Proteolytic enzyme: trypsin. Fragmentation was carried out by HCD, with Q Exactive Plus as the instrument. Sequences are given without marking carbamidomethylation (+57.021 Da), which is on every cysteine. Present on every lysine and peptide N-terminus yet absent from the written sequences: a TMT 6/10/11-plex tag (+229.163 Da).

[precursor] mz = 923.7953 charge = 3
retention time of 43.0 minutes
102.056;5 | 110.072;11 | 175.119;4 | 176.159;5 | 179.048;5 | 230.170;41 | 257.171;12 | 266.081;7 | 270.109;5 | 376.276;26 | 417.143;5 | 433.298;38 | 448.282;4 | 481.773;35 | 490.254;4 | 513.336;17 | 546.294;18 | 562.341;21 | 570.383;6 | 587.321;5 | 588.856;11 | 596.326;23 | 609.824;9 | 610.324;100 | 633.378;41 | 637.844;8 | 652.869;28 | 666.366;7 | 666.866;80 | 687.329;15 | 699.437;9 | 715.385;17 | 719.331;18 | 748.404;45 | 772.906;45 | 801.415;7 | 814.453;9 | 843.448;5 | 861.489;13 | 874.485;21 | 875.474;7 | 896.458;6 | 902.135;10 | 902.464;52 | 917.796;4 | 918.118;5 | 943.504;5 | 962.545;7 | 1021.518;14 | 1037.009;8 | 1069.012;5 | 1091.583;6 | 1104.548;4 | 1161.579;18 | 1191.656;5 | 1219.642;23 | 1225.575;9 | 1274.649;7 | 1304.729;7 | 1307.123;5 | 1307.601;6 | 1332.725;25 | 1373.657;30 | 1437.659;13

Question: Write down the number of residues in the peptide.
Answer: Residues: 18.

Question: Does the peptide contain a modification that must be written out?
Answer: Yes. Modification entry: oxidation on M11.

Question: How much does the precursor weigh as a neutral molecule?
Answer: 2768.364 Da, i.e. (m/z − 1.00728) × 3.

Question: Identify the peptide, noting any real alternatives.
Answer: MEKDEQIPDGM[+15.9949]CIDAEGK
Confidence: 99%

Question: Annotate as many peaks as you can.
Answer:
- imm(E), 102.056
- intact tag, 230.170
- internal-PDG, 270.109
- y1, 376.276
- internal-PDGM[+15.9949], 417.143
- y2, 433.298
- b4^2, 481.773
- b2, 490.254
- b5^2, 546.294
- y3, 562.341
- b6^2, 610.324
- y4, 633.378
- b7^2, 666.866
- y11-64^2, 687.329
- y11^2, 719.331
- y5, 748.404
- b9^2, 772.906
- b10^2, 801.415
- y6, 861.489
- parent-64^3, 902.464
- parent-18^3, 917.796
- parent-17^3, 918.118
- b4, 962.545
- y7, 1021.518
- b14^2, 1069.012
- b5, 1091.583
- y9-64, 1161.579
- b6, 1219.642
- y9, 1225.575
- a7, 1304.729
- b7, 1332.725
- y11-64, 1373.657
- y11, 1437.659

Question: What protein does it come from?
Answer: Regucalcin (Rgn, Q64374), residues 196 to 213.

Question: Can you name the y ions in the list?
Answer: y1, y2, y3, y4, y5, y6, y7, y9 and y11.